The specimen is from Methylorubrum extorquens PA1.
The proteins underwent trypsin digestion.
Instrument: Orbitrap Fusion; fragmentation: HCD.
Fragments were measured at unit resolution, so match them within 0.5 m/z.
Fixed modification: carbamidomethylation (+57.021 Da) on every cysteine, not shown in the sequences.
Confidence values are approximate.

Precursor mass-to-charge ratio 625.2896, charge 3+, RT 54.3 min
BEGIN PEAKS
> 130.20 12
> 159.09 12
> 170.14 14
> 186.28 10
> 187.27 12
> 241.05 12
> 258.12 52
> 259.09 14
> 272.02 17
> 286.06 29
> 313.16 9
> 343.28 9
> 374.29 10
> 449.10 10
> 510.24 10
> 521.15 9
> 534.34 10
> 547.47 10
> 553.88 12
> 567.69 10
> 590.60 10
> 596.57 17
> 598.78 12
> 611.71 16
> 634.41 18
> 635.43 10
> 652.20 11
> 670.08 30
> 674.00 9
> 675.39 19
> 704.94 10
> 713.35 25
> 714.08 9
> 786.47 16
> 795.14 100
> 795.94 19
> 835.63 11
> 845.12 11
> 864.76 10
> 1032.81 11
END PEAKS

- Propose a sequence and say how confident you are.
  WVYSFGDGKAEGEAAMR
Confidence: 0.99

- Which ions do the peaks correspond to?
  Imm-W at 159.09, a2 at 258.12, b2 at 286.06, b3 at 449.10, y10++ at 510.24, b9++ at 521.15, b10-H2O++ at 547.47, y11++ at 567.69, y12++ at 596.57, y6 at 634.41, y13++ at 670.08, y14++ at 713.35, b13++ at 714.08, y15++ at 795.14